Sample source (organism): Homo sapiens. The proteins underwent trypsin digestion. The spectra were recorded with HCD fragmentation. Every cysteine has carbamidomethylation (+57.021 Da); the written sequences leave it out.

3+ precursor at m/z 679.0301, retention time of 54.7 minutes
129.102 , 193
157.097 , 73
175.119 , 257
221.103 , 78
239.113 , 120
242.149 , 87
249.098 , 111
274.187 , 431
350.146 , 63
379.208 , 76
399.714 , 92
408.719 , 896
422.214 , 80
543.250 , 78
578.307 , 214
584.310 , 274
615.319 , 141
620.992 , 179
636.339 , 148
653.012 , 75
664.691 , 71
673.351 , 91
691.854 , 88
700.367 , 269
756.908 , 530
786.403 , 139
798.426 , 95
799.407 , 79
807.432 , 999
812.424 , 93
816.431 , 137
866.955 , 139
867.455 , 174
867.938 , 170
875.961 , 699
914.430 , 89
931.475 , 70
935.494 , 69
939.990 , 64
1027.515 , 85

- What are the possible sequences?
  [Carbamyl]-LQHTLQQVLDQREEVR (confidence 99%)

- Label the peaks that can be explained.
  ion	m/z
y_13++	807.432
y_6++	408.719
y_14++	875.961
y_12++	756.908
y_2	274.187
y_14+++	584.310
y_11++	700.367
y_1	175.119
a_1	129.102
y_14-NH3++	867.455
b_5	636.339
y_14-H2O++	866.955
y_6	816.431
HT internal	239.113
y_6-H2O	798.426
y_6-H2O++	399.714
precursor-NH3+++	673.351
y_7-NH3	914.430
y_11-NH3++	691.854
LQ internal	242.149
y_8-NH3	1027.515
b_3	422.214
y_6-NH3	799.407
QREE internal	543.250
HT-H2O internal	221.103
b_1	157.097
y_15++	939.990